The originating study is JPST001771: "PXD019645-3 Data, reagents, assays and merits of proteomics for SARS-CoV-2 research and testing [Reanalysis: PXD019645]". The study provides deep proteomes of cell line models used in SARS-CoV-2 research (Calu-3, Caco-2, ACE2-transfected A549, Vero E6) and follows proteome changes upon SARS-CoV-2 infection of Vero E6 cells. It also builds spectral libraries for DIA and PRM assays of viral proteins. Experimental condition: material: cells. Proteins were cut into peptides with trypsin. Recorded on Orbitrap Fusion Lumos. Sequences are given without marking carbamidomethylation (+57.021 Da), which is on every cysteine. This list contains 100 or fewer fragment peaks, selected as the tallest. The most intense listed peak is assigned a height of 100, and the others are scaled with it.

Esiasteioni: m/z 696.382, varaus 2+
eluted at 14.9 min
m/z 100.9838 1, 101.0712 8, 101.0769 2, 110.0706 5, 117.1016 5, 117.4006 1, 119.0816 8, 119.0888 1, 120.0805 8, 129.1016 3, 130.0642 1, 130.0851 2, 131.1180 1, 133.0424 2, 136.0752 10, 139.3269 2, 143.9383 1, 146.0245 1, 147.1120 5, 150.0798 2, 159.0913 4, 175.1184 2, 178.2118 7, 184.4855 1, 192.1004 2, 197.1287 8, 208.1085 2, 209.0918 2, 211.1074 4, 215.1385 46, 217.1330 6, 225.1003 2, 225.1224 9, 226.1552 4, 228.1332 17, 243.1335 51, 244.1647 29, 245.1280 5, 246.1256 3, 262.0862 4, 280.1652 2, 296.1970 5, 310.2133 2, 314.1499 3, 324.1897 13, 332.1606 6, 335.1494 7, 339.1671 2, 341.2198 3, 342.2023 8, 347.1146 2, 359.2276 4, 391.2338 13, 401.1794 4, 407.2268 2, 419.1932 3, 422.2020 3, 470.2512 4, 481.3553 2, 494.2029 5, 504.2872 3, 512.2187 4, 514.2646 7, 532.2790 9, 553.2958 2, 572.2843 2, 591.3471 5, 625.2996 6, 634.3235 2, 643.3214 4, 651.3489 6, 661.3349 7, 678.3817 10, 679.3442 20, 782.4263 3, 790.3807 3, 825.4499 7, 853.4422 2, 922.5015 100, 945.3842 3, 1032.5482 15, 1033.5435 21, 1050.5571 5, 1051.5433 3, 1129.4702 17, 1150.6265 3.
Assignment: ELVQPFSSLFPK, 99%
Calculated monoisotopic mass: 1390.7497 Da | Share of listed intensity explained: 68% | Measured neutral mass: 1390.749 Da | Residues the ladder does not order: E1-L2, S8-L9
Fragment annotation: y(1) (147.1120) | y(2) (244.1647) | y(3) (391.2338) | y(5) (591.3471) | y(6) (678.3817) | y(7) (825.4499) | y(8) (922.5015) | y(9) (1050.5571) | b(2) (243.1335) | b(3) (342.2023) | y(1)-H2O (129.1016) | y(1)-NH3 (130.0851) | y(2)-H2O (226.1552) | y(9)-H2O (1032.5482) | y(9)-NH3 (1033.5435) | b(2)-H2O (225.1224) | b(3)-H2O (324.1897) | a(2) (215.1385) | internal PF-CO (217.1330) | internal VQ (228.1332) | internal PF (245.1280) | internal PFS-H2O (314.1499) | internal PFS (332.1606) | internal LVQ (341.2198) | internal PFSS (419.1932) | internal PFSSL (532.2790) | internal PFSSLF (679.3442) | Imm-Q (101.0712) | Imm-F (120.0805)